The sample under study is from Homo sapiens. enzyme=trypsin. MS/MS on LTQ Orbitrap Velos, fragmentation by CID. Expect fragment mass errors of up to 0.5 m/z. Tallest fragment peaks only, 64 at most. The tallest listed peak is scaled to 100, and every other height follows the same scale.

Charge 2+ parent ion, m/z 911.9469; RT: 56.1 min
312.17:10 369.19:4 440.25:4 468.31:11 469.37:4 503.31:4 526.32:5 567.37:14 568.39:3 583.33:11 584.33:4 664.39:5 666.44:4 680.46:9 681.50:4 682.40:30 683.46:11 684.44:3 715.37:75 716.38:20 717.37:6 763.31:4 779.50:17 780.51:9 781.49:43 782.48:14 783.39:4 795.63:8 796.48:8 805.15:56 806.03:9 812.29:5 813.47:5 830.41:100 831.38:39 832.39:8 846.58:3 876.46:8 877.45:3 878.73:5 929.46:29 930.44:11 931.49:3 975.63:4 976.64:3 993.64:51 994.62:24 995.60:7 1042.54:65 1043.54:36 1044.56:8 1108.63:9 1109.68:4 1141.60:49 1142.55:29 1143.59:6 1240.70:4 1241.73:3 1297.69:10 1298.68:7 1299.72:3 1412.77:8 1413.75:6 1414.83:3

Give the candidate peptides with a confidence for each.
{"VDPVDGVVLVDPDY[Phospho]LK": 0.99}

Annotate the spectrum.
503.31 is y3 | 715.37 is y5 | 830.41 is y6 | 929.46 is y7 | 1042.54 is y8 | 1141.60 is y9 | 1240.70 is y10 | 1297.69 is y11 | 1412.77 is y12 | 805.15 is y14^2 | 312.17 is b3 | 526.32 is b5 | 583.33 is b6 | 682.40 is b7 | 781.49 is b8 | 993.64 is b10 | 1108.63 is b11 | 812.29 is y6-H2O | 664.39 is b7-H2O | 876.46 is b9-H2O | 975.63 is b10-H2O | 584.33 is b6 13C | 683.46 is b7 13C | 716.38 is y5 13C | 782.48 is b8 13C | 831.38 is y6 13C | 877.45 is b9-H2O 13C | 930.44 is y7 13C | 994.62 is b10 13C | 1043.54 is y8 13C | 1109.68 is b11 13C | 1142.55 is y9 13C | 1241.73 is y10 13C | 1298.68 is y11 13C | 1413.75 is y12 13C

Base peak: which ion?
At m/z 830.41: y6, corresponding to the last 6 residues (DPDYLK), charge 1+.